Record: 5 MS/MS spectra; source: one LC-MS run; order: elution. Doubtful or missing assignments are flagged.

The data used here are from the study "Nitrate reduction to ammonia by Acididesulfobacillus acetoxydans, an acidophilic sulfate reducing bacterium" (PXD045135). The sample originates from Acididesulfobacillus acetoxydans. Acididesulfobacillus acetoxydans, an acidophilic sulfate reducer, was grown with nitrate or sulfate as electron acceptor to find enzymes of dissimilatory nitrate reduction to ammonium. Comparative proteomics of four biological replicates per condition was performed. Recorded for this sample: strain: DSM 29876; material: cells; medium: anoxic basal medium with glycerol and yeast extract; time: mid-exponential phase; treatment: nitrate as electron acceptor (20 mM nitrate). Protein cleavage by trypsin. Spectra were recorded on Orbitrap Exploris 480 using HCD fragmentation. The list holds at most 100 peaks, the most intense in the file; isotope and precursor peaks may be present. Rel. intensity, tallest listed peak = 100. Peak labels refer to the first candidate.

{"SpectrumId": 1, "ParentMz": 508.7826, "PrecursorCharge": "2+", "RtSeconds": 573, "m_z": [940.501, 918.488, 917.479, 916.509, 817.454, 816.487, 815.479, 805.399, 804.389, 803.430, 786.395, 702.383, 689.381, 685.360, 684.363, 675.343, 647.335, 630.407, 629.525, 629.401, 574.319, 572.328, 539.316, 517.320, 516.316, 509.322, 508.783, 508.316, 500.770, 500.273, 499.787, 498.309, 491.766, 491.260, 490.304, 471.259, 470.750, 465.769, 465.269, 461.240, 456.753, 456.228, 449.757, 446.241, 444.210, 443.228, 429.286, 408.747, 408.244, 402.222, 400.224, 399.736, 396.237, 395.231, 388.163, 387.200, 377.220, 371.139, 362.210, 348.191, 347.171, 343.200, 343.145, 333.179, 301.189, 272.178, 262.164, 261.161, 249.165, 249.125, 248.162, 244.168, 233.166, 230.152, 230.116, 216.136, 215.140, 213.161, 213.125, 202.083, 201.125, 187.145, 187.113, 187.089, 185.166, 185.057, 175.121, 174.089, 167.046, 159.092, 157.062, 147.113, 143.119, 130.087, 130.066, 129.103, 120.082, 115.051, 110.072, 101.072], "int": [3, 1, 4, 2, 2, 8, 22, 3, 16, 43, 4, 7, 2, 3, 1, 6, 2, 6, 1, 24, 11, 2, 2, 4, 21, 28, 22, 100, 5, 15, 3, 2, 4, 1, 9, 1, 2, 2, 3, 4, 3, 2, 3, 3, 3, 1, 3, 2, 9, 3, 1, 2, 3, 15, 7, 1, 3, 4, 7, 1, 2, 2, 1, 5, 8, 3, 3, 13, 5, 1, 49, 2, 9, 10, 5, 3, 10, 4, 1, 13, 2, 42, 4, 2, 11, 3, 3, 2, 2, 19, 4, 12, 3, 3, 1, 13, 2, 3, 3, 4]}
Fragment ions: y1 (147.113), y2 (244.168), y3 (301.189), y4 (429.286), y5 (516.316), y6 (629.401), y7 (815.479), y7²⁺ (408.244), y8²⁺ (465.269), b2 (202.083), b3 (388.163), b7²⁺ (387.200), y1-H2O (129.103), y1-NH3 (130.087), y5-H2O (498.309), y7-NH3²⁺ (399.736), y8-NH3²⁺ (456.753), b2-NH3 (185.057), b3-NH3 (371.139), a2 (174.089), p-NH3²⁺ (500.273), p²⁺ (508.783), W immonium (159.092), y7²⁺ isotope (408.747), y8²⁺ isotope (465.769), p-NH3²⁺ isotope (500.770), y5 isotope (517.320), y6 isotope (630.407), y7 isotope (816.487)
First choice: SNWISKGPK
ID confidence: 99%
Calculated monoisotopic mass: 1015.5451 Da | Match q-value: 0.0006

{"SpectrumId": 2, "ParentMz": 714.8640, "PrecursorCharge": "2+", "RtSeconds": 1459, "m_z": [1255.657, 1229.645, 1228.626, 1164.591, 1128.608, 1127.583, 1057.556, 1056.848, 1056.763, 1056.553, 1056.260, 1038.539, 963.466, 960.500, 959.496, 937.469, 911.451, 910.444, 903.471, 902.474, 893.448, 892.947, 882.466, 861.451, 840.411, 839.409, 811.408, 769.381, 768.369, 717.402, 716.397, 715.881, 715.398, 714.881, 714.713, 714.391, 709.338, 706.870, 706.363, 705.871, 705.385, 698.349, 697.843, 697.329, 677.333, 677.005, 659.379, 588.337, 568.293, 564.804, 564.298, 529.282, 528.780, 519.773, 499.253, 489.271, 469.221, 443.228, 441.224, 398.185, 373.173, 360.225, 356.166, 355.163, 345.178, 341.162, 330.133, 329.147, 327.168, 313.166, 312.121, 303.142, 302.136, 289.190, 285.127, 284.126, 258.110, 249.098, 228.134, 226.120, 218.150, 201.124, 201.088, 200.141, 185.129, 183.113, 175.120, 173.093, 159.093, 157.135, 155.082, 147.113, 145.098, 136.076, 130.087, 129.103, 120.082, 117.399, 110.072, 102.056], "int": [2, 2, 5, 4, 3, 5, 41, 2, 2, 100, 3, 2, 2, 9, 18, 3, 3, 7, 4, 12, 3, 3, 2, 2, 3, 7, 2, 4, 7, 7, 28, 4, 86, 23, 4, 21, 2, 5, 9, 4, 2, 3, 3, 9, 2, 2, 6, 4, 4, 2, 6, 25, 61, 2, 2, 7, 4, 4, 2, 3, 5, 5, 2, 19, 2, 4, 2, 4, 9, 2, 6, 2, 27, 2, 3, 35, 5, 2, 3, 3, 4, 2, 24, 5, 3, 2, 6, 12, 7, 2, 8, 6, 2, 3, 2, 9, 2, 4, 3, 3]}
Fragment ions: y1 (147.113), y2 (218.150), y3 (289.190), y4 (360.225), y5 (489.271), y6 (588.337), y7 (659.379), y9 (902.474), y10 (959.496), y11 (1056.553), y11²⁺ (528.780), y12 (1127.583), y12²⁺ (564.298), y13 (1228.626), b2 (201.088), b3 (302.136), b4 (373.173), y1-H2O (129.103), y1-NH3 (130.087), y2-H2O (200.141), y2-NH3 (201.124), y9-NH3²⁺ (443.228), y11-H2O (1038.539), y11-H2O²⁺ (519.773), b3-H2O (284.126), b4-H2O (355.163), a2 (173.093), a4 (345.178), internal PG (155.082), internal APG (226.120), internal GAV (228.134), internal TAPG (327.168), internal PGW (341.162), internal PGWG (398.185), internal PGWGA (469.221), internal PGWGAV (568.293), E immonium (102.056), W immonium (159.093), b3-H2O isotope (285.127), b3 isotope (303.142), b4-H2O isotope (356.166), y11²⁺ isotope (529.282), y12²⁺ isotope (564.804), y9 isotope (903.471), y10 isotope (960.500), y11 isotope (1057.556)
First choice: AETAPGWGAVEAAAK
ID confidence: 99%
Calculated monoisotopic mass: 1427.7045 Da | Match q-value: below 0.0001

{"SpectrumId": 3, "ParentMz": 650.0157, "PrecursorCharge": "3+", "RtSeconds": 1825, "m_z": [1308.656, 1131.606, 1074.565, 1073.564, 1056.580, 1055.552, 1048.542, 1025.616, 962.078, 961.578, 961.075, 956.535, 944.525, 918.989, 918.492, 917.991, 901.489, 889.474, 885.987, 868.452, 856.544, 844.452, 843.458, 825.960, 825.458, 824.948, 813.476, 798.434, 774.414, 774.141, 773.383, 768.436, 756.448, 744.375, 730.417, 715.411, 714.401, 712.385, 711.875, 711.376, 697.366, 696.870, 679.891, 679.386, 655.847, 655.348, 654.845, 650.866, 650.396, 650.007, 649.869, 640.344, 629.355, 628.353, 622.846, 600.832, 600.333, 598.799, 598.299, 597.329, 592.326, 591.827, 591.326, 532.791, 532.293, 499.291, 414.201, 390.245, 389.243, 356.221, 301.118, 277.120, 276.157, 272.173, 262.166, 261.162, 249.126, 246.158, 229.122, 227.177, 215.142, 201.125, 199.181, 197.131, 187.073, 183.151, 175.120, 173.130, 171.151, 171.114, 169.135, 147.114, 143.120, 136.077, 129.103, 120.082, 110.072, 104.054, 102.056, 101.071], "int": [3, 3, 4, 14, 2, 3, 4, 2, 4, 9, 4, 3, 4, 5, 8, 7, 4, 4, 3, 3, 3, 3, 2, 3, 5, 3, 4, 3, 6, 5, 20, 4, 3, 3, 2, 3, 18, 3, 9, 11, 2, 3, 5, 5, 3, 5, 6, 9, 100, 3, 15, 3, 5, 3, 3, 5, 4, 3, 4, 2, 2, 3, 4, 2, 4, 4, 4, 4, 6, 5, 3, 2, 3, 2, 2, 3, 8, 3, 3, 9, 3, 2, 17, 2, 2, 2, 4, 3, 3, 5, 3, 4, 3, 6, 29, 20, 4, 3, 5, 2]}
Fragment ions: y1 (175.120), y2 (246.158), y7 (773.383), y8 (901.489), y9 (1048.542), y10²⁺ (598.299), y11 (1308.656), y11²⁺ (654.845), y12²⁺ (711.376), y14²⁺ (824.948), y15²⁺ (889.474), y16²⁺ (917.991), b2 (171.114), b4 (414.201), y12-CH4SO²⁺ (679.386), b11-NH3²⁺ (628.353), a2 (143.120), internal GEN (301.118), E immonium (102.056), M immonium (104.054), F immonium (120.082), y10²⁺ isotope (598.799), y11²⁺ isotope (655.348), y11²⁺ 2nd isotope (655.847), y12-CH4SO²⁺ isotope (679.891), y12²⁺ isotope (711.875), y16²⁺ isotope (918.492), y16²⁺ 2nd isotope (918.989)
First choice: LGENILLM(ox)FKPETAEAR
ID confidence: 99%
Calculated monoisotopic mass: 1947.0135 Da | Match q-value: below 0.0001
Another precursor seems to contribute: LIEMVPELVEK [z=2] - y1 (147.114), b2 (227.177), y2 (276.157), b3 (356.221), y7 (813.476), y8 (944.525), y9 (1073.564)

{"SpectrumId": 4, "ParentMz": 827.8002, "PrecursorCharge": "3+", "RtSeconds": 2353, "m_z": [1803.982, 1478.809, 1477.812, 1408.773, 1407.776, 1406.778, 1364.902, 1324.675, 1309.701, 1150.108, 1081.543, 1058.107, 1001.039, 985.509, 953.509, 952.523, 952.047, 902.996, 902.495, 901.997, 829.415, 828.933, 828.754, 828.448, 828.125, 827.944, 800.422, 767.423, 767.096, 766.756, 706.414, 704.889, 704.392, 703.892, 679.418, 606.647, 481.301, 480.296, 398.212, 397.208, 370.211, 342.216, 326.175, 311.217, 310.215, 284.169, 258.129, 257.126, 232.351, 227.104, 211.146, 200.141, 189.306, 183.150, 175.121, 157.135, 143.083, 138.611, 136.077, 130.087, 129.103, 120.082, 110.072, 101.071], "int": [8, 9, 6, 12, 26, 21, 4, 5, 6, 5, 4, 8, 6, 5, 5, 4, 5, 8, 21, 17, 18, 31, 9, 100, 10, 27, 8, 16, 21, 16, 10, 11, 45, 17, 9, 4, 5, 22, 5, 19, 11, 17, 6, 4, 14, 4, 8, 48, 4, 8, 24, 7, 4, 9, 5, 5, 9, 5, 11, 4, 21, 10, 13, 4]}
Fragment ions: y2 (284.169), y4 (480.296), y12 (1406.778), y12²⁺ (703.892), y13 (1477.812), y16²⁺ (901.997), b2 (143.083), b3 (257.126), b4 (370.211), b7 (679.418), y1-H2O (129.103), y1-NH3 (130.087), a4 (342.216), internal PLV (310.215), internal VPE (326.175), internal PEVA (397.208), H immonium (110.072), F immonium (120.082), b3 isotope (258.129), internal PLV isotope (311.217), internal PEVA isotope (398.212), y4 isotope (481.301), y16²⁺ isotope (902.495), y16²⁺ 2nd isotope (902.996), y12 isotope (1407.776), y12 2nd isotope (1408.773), y13 isotope (1478.809)
First choice: AANIPLVPEVAPPEELFTIPVHK
ID confidence: 90%
Calculated monoisotopic mass: 2480.3679 Da | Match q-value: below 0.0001

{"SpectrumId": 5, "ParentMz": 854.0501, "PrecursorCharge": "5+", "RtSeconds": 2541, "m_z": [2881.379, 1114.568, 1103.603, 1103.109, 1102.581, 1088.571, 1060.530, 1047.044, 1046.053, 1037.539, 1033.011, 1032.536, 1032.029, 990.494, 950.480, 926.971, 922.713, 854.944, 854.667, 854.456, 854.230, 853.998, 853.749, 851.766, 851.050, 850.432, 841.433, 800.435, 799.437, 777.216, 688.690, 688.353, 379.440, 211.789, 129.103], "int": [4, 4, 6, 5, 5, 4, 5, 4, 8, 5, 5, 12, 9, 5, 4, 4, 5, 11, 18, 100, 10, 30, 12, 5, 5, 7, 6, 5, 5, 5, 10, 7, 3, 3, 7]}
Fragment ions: y16²⁺ (926.971), y18²⁺ (1032.029), y18³⁺ (688.353), y19²⁺ (1088.571), b20²⁺ (1046.053), b21²⁺ (1102.581), b20-NH3²⁺ (1037.539), y18³⁺ isotope (688.690), y18²⁺ isotope (1032.536)
First choice: ASDIHLSVESPPVFRVDGALLPLSEDKLSRTDVEEFAAR
ID confidence: 60%
Close rivals: another sequence or form (40%)